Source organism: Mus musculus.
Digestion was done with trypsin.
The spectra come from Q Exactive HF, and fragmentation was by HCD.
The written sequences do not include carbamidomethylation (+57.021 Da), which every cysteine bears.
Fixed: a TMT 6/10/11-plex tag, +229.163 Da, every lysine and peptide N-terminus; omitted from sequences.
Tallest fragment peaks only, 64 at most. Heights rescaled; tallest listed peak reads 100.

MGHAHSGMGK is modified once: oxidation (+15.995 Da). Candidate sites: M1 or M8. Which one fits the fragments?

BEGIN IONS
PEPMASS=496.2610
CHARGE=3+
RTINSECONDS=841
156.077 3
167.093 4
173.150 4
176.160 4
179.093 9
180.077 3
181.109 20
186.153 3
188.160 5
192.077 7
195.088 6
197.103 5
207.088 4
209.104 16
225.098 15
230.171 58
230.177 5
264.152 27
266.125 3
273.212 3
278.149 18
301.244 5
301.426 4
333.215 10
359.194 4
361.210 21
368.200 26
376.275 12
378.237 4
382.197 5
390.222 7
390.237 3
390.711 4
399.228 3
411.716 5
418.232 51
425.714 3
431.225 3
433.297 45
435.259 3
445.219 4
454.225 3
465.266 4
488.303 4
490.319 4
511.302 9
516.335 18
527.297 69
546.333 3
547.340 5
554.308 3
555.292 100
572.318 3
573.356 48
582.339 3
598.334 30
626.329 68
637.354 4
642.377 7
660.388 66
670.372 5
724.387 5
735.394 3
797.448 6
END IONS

The modified site is M8, giving MGHAHSGM(ox)GK. Take b_2 at 418.232, b_3 at 555.292 and b_4 at 626.329: this evidence fits M8 and not M1.

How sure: 99%
Explained peaks:
- y_1 +K, 376.275
- y_2 +G, 433.297
- y_4 +GM(ox), 637.354
- y_5 +S, 724.387
- y_6++ +H, 431.225
- b_1 +M, 361.210
- b_2 +G, 418.232
- b_3 +H, 555.292
- b_3++, 278.149
- b_4 +A, 626.329
- b_5++ +H, 382.197
- b_6++ +S, 425.714
- b_7++ +G, 454.225
- y_3-CH4SO, 516.335
- y_4-CH4SO, 573.356
- y_5-CH4SO, 660.388
- y_6-CH4SO, 797.448
- y_6-CH4SO++, 399.228
- b_7-H2O++, 445.219
- a_1, 333.215
- a_2, 390.237
- a_3, 527.297
- a_4, 598.334
- int GH-CO, 167.093
- int HA-CO, 181.109
- int GH, 195.088
- int HS-CO, 197.103
- int HS-H2O, 207.088
- int HA, 209.104
- int HS, 225.098
- int GHA, 266.125
- tag ion, 230.171